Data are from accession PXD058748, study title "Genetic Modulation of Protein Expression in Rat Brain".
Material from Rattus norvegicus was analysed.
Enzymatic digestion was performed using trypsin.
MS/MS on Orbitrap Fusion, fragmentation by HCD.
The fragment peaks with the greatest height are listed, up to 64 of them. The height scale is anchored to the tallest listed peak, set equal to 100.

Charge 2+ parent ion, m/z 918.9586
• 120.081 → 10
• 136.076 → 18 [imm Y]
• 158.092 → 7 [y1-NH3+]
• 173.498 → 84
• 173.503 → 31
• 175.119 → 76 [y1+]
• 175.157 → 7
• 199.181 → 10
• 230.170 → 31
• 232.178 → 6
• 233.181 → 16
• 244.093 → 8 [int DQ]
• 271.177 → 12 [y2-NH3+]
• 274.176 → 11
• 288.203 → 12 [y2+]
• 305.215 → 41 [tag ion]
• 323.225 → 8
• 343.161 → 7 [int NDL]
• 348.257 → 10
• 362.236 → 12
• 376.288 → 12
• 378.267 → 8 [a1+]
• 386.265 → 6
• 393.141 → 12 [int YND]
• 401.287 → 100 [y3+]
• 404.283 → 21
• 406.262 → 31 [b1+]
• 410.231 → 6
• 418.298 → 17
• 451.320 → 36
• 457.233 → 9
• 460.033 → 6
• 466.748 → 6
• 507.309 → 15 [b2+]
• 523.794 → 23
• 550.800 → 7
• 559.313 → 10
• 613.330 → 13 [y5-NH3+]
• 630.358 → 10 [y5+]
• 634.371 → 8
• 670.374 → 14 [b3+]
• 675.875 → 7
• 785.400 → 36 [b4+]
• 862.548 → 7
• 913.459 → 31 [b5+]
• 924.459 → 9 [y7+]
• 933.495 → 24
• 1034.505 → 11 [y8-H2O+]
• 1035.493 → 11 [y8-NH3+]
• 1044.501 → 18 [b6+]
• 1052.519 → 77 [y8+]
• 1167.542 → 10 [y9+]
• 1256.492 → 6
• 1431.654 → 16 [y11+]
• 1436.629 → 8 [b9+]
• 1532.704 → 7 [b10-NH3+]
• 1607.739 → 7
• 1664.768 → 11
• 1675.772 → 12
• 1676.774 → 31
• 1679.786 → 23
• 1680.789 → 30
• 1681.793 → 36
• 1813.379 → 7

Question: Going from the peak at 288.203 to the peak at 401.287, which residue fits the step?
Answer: The two peaks differ by 113.084; this matches leucine or isoleucine (L/I), residue mass 113.084.

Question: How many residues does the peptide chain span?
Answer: The peptide has 12 residues.

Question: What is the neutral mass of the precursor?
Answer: 1835.903 Da = 2 × (m/z − 1.00728).

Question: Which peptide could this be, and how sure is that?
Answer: (tmtpro)-TTYDQMYNDLLR
ID confidence: 0.99
Also possible: nothing close

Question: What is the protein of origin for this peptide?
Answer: RNA polymerase II subunit A C-terminal domain phosphatase SSU72 (Ssu72, Q4KLK9), residues 59 to 70.

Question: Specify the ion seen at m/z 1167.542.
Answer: The ion y9+ accounts for m/z 1167.542: the last 9 residues (DQMYNDLLR), charge 1+.

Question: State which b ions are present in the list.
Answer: b1, b2, b3, b4, b5, b6 and b9.